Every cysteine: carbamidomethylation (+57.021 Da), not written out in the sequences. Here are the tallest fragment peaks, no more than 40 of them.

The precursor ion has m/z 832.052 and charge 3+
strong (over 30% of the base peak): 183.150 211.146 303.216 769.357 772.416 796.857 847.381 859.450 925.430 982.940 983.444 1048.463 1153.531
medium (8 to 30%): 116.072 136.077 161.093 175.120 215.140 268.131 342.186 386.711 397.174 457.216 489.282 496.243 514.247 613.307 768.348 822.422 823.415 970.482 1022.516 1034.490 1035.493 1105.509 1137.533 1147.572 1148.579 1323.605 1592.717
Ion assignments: 136.077 is Imm-Y | 161.093 is a2 | 183.150 is int. PI-CO | 211.146 is int. PI | 268.131 is b3-H2O | 303.216 is y2 | 342.186 is int. PIM | 386.711 is y6++ | 457.216 is int. PIMN(deam) | 489.282 is y4 | 613.307 is int. PIMN(deam)GV | 768.348 is y13++ | 769.357 is y21+++ | 772.416 is y6 | 796.857 is y14++ | 847.381 is y15++ | 859.450 is y7 | 925.430 is y17++ | 982.940 is y18++ | 983.444 is y18++ isotope | 1022.516 is y8 | 1048.463 is y19++ | 1137.533 is y9 | 1153.531 is y21++ | 1323.605 is y11 | 1592.717 is y14
Putative peptide: STPIMN(deam)GVTGPDGEDYSPWADRK [near certain, 99%]
Calculated monoisotopic mass: 2493.1118 Da; Cleavages seen: 14 of 22; From protein: BAR/IMD domain-containing adapter protein 2 (BAIAP2, Q9UQB8); Order not shown by the fragments: S1-T2, P3-I4, G7-V8, P11-D12, G13-E14, P18-W19, A20-D21, R22-K23

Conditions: This sample is of Homo sapiens origin. Fragmentation by HCD.